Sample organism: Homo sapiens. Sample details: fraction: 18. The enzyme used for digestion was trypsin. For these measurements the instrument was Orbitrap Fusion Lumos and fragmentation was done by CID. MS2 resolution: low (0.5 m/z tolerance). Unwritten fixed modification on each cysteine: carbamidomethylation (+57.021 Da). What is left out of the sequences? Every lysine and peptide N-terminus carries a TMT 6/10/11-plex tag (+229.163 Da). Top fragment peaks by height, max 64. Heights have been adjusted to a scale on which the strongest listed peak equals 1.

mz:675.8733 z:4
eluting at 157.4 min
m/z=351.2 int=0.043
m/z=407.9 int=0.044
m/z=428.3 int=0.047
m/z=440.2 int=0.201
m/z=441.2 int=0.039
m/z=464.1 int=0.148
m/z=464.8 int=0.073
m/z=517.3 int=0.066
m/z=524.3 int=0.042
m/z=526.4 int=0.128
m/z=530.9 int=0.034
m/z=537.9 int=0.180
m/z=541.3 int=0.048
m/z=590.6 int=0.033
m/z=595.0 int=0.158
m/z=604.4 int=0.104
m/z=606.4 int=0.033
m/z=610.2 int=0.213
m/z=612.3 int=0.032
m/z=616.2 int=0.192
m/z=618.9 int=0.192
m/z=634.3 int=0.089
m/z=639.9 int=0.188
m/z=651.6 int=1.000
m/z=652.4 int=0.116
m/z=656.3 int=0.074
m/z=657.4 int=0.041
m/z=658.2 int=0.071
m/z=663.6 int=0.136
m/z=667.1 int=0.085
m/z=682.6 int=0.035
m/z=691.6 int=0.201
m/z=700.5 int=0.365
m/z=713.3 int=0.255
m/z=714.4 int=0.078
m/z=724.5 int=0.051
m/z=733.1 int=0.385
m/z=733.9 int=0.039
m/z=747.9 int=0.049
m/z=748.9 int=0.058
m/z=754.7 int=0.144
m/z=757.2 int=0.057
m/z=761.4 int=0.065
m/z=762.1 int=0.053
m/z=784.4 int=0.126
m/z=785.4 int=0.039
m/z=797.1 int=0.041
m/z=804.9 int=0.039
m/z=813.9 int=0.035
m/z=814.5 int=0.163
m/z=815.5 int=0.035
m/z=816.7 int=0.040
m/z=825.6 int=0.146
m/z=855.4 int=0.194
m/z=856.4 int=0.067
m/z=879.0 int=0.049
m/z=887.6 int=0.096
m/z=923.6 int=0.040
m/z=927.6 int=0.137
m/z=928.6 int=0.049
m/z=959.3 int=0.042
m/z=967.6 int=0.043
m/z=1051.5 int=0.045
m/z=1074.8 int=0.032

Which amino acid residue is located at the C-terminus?
That is arginine (R).

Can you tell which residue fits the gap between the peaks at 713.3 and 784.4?
That is a gap of 71.1, so it matches alanine (A) (residue mass 71.0).

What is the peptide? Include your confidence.
NFLPILFNLYGQPVAAGDTPAPR (confident, 99%)

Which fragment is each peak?
440.2: y4, 441.2: y4 13C, 524.3: y5-NH3, 526.4: y11++, 537.9: b7++, 541.3: y5, 595.0: b8++, 604.4: b3, 618.9: y13++, 651.6: b9++, 656.3: y6, 657.4: y6 13C, 691.6: y14-H2O++, 700.5: y14++, 713.3: y7, 714.4: y7 13C, 733.1: b10++, 784.4: y8, 785.4: y8 13C, 813.9: y16++, 814.5: b5, 815.5: b5 13C, 825.6: b12++, 855.4: y9, 856.4: y9 13C, 887.6: y17++, 923.6: b14++, 927.6: b6, 928.6: b6 13C, 1074.8: b7

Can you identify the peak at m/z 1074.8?
The peak at m/z 1074.8 is the ion b7, which here means the first 7 residues (NFLPILF), charge 1+.